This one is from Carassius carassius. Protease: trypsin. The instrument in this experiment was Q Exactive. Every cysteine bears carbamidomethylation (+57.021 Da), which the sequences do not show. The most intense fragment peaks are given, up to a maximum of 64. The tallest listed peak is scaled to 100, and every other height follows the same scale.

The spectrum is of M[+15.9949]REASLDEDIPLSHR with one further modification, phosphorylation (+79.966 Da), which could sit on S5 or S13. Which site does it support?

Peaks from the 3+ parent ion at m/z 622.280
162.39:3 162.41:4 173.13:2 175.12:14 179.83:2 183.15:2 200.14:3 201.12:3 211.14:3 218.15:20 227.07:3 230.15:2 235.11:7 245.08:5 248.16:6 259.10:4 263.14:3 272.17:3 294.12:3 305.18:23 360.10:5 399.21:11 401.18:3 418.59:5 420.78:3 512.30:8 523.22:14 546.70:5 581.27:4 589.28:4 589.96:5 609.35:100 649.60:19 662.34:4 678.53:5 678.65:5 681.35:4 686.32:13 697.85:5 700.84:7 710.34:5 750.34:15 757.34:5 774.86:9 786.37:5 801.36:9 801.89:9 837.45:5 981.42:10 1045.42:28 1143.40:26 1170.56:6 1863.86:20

What is seen for y5++ at 305.18, y5 at 609.35 and b9 at 1143.40 fits S5 and does not fit S13. S5 bears the modification, and the peptide is M[+15.9949]REAS[+79.9663]LDEDIPLSHR.

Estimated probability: 0.99
Fragment assignments: 173.13 is internal LS-CO, 175.12 is y1, 183.15 is internal IP-CO, 201.12 is internal LS, 211.14 is internal IP, 227.07 is internal DE-H2O, 245.08 is internal DE, 305.18 is y5++, 360.10 is internal DED, 399.21 is y3, 401.18 is b7-H3PO4++, 512.30 is y4, 523.22 is b9-H3PO4++, 609.35 is y5, 686.32 is b6-H3PO4, 801.36 is b7-H3PO4, 837.45 is y7, 1045.42 is b9-H3PO4, 1143.40 is b9